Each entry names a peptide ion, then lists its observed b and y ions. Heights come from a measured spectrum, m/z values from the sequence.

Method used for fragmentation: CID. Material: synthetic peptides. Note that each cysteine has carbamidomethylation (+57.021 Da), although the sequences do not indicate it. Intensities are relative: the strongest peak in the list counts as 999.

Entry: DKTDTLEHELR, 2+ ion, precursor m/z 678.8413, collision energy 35
621.328   999 [y10++];
557.280   137 [y9++];
554.305   105 [y4];
897.479   105 [y7];
1113.553   95 [y9];
288.203   84 [y2];
1012.506   84 [y8];
796.431   63 [y6];
1069.480   63 [b9];
460.204   42 [b4];
1182.564   42 [b10];
417.246   32 [y3];
803.378   32 [b7];
940.437   32 [b8];
345.177   21 [b3];
506.757   21 [y8++];
535.243   21 [b9++];
561.251   21 [b5];
591.786   21 [b10++];
398.719   11 [y6++];
449.243   11 [y7++]

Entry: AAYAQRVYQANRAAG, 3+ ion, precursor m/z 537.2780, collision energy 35
734.376   999 [y13++];
652.845   535 [y12++];
617.326   410 [y11++];
732.379   375 [b13++];
559.295   268 [y6];
687.353   268 [y7];
488.258   214 [y5];
380.709   196 [b7++];
850.417   196 [y8];
425.712   161 [y8++];
462.240   161 [b8++];
553.297   143 [y10++];
696.860   143 [b12++];
760.410   143 [b7];
526.270   125 [b9++];
306.145   107 [b3];
377.182   107 [b4];
561.788   89 [b10++];
769.895   89 [y14++];
661.342   71 [b6];
331.174   54 [b6++];
767.897   54 [b14++];
344.180   36 [y7++];
475.246   36 [y9++];
505.241   36 [b5];
923.473   36 [b8]

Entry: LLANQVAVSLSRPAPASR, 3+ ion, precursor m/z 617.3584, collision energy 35
812.450   999 [y16++];
606.346   210 [y12++];
776.931   210 [y15++];
655.881   170 [y13++];
598.331   100 [y6];
719.910   90 [y14++];
521.294   80 [y10++];
477.778   60 [y9++];
227.175   50 [b2];
540.314   30 [b5];
570.828   30 [y11++];
868.992   30 [y17++];
298.213   20 [b3];
412.255   20 [b4];
421.236   20 [y8++];
710.420   20 [b7];
809.488   20 [b8];
626.872   10 [b12++];
639.382   10 [b6];
794.962   10 [b16++]

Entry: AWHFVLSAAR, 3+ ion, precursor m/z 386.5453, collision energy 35
404.225   999 [y4];
377.705   659 [b6++];
517.309   300 [y5];
321.163   290 [b5++];
317.193   270 [y3];
641.319   220 [b5];
259.158   210 [y5++];
202.616   170 [y4++];
246.156   170 [y2];
421.221   100 [b7++];
754.404   100 [b6];
450.756   60 [y8++];
456.740   50 [b8++];
159.100   40 [y3++];
258.124   40 [b2];
543.796   40 [y9++];
175.119   20 [y1];
542.251   20 [b4]

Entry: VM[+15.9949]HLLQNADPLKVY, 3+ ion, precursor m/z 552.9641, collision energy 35
519.755   999 [b9++];
738.397   599 [b6];
619.381   539 [y5];
462.242   380 [b8++];
734.408   320 [y6];
688.871   220 [b12++];
310.194   190 [y5++];
426.723   80 [b7++];
524.277   70 [y9++];
610.338   60 [b5];
1038.504   60 [b9];
805.445   50 [y7];
182.081   40 [y1];
281.150   40 [y2];
367.708   40 [y6++];
497.254   40 [b4];
522.329   40 [y4];
779.408   40 [y13++];
919.488   40 [y8];
369.702   30 [b6++];
409.245   30 [y3];
460.248   30 [y8++];
624.824   30 [b11++];
923.477   20 [b8];
580.819   10 [y10++];
852.440   10 [b7]

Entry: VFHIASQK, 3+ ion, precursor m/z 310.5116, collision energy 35
415.730   999 [y7++];
342.195   80 [y6++];
433.241   80 [y4];
384.203   70 [b3];
284.666   60 [b5++];
362.203   60 [y3];
273.666   50 [y5++];
546.325   40 [y5];
147.113   20 [y1];
249.147   10 [b4++]

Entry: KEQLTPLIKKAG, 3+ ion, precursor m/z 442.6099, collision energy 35
363.747   999 [y7++];
599.364   569 [y11++];
726.487   350 [y7];
516.350   320 [y5];
600.335   300 [b5];
590.377   210 [b10++];
403.266   190 [y4];
526.329   180 [b9++];
534.842   170 [y10++];
499.287   150 [b4];
300.671   110 [b5++];
629.434   90 [y6];
258.145   80 [b2];
414.271   80 [y8++];
275.171   70 [y3];
810.472   60 [b7];
470.813   50 [y9++];
405.740   40 [b7++];
386.203   30 [b3];
827.535   30 [y8];
349.198   20 [b6++];
462.282   20 [b8++];
315.221   10 [y6++];
625.895   10 [b11++];
940.619   10 [y9]